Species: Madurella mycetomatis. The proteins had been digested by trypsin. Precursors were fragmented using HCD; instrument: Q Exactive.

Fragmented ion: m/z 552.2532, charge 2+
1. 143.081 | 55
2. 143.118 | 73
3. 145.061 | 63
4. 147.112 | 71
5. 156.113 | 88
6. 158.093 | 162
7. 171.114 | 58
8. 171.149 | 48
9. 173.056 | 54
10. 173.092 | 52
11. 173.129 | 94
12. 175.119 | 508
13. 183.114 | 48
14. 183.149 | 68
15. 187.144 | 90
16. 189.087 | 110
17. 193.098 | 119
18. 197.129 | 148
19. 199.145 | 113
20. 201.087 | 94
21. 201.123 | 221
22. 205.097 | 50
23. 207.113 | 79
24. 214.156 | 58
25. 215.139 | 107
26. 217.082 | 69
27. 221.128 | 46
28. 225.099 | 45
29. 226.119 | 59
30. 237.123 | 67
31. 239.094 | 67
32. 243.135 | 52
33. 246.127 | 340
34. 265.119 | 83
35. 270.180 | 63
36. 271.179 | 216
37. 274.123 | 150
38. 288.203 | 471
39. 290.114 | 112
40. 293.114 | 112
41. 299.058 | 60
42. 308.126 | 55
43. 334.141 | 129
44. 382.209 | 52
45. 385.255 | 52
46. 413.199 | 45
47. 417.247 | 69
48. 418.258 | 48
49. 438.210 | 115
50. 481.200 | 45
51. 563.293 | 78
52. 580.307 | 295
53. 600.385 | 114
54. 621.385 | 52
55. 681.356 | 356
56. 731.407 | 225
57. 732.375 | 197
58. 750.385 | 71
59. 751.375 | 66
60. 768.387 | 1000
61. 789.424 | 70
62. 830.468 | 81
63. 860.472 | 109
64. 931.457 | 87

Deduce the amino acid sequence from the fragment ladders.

With a charge of 2+, the precursor at m/z 552.2532 amounts to 1102.492 Da as a neutral molecule.

y ions: C-terminus first, starting mass water plus a proton (19.018):
y1 175.119: +156.101 = R
y2 288.203: +113.084 = L/I
y3 417.247: +129.044 = E
y4 580.307: +163.060 = Y
y5 681.356: +101.049 = T
y6 768.387: +87.031 = S
y7 931.457: +163.070 = Y
From the last y ion up to MH+: 172.04 = a mass that would fit D + G

Putting the steps together: [172.04 Da]YSTYELR. This is not a full sequence. L stands for leucine or isoleucine, which have the same mass.

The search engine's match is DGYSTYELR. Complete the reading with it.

- DG: calculated 172.048, observed 172.04
The peptide's calculated mass is 1102.493 Da.

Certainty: very high
Peak annotations: {"a(2)": 145.061, "y(1)-NH3": 158.093, "b(2)": 173.056, "y(1)": 175.119, "int. ST": 189.087, "int. EL-CO": 215.139, "int. TY-CO": 237.123, "int. EL": 243.135, "int. TY": 265.119, "y(2)-NH3": 271.179, "y(2)": 288.203, "int. YE": 293.114, "a(3)": 308.126, "y(3)": 417.247, "y(4)": 580.307, "y(5)": 681.356, "y(6)-H2O": 750.385, "y(6)": 768.387, "y(7)": 931.457}